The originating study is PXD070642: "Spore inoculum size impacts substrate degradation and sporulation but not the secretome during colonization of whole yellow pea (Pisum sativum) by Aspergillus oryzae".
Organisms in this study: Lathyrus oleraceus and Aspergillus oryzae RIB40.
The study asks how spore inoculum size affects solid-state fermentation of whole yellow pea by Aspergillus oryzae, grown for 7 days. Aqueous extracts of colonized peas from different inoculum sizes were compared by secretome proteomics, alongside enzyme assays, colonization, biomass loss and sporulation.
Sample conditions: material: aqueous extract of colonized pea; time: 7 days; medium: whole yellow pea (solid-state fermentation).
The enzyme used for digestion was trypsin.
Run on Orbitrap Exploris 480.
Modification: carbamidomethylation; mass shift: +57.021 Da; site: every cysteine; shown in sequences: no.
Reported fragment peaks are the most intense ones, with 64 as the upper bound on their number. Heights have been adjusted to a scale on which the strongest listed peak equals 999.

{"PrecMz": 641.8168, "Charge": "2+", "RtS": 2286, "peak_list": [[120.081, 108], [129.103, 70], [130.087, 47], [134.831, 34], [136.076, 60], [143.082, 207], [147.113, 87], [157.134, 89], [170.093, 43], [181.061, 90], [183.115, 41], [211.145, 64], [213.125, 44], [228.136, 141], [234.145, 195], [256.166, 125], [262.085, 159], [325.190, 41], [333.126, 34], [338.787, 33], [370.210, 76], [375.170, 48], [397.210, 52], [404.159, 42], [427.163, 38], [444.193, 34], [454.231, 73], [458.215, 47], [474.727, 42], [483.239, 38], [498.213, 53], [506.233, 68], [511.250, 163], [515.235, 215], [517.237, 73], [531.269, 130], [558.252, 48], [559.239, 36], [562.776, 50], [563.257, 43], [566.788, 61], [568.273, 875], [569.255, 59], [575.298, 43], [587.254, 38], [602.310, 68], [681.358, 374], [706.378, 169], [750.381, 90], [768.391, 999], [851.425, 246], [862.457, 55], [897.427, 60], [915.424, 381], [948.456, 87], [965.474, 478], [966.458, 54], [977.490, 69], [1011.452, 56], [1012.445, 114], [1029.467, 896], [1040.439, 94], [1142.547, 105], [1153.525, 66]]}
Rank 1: FHVMSINYGSK
How sure: 0.80
Close rivals: GTFDGVGASVASSK (prob. 0.10)
The evidence is split between these peptides.
Precursor neutral mass: 1281.619 Da
Fragment annotation (top candidate): [(120.081, "F immonium"), (129.103, "y1-H2O"), (130.087, "y1-NH3"), (136.076, "Y immonium"), (147.113, "y1"), (234.145, "y2"), (454.231, "y4"), (568.273, "y5"), (681.358, "y6"), (750.381, "y7-H2O"), (768.391, "y7")]
Likely co-fragmented peptide: AAINM[+15.9949]SLGGGYSK, charge 2, m/z 642.81; its peaks: b2 143.082, b3 256.166, b4 370.210, y3 397.210, y5 511.250, y9 915.424, y10 1029.467, y11 1142.547